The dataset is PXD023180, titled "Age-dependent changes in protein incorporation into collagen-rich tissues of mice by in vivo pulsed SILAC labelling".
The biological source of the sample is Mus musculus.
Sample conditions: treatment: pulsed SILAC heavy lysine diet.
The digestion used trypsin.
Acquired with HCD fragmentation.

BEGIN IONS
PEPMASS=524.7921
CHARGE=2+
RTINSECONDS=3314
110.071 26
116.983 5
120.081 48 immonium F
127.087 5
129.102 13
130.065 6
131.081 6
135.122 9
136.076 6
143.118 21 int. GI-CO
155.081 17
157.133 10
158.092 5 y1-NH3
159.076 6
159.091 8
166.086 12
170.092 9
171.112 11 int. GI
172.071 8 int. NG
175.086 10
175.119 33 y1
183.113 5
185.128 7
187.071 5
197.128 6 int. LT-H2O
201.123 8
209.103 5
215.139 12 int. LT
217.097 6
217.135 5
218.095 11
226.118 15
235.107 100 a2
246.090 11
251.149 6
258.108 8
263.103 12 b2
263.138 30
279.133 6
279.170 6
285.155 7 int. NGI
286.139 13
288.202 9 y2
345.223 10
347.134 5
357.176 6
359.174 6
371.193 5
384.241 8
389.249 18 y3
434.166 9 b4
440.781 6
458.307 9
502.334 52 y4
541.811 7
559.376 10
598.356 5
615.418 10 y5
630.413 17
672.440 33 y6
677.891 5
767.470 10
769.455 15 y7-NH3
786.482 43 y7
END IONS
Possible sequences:
1. DFNGILTIR (99%)
Modified residues: none | Elemental formula: C47H77N13O14 | Calculated mass: 1047.5713 Da | Mass error: -1.6 ppm | Taxon: Mus musculus | Neutral mass: 1047.570 Da | Cleavage: one end was not made by the enzyme